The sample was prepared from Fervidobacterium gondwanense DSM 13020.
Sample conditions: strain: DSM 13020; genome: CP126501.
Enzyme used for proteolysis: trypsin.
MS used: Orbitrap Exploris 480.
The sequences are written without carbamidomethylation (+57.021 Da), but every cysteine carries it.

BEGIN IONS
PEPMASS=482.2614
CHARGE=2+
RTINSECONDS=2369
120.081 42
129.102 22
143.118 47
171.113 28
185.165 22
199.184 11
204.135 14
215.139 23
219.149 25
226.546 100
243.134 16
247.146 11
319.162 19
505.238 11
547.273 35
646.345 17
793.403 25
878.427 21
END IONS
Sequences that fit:
1. AVFVVEDGK [firm, 99%]
Modifications: none; Chemical formula: C44H70N10O14; Calculated mass: 962.5073 Da; Explained intensity: 58%; Bond coverage: 5 of 8; From protein: Peroxiredoxin (SAMN02745226_00705, A0A1M7SBJ3); Protein's organism: Fervidobacterium gondwanense; Neutral mass: 962.508 Da
Marked peaks: 204.135 y2; 319.162 y3; 547.273 y5; 646.345 y6; 793.403 y7; 171.113 b2; 129.102 y1-H2O; 143.118 a2; 219.149 internal VF-CO; 247.146 internal VF; 120.081 immonium F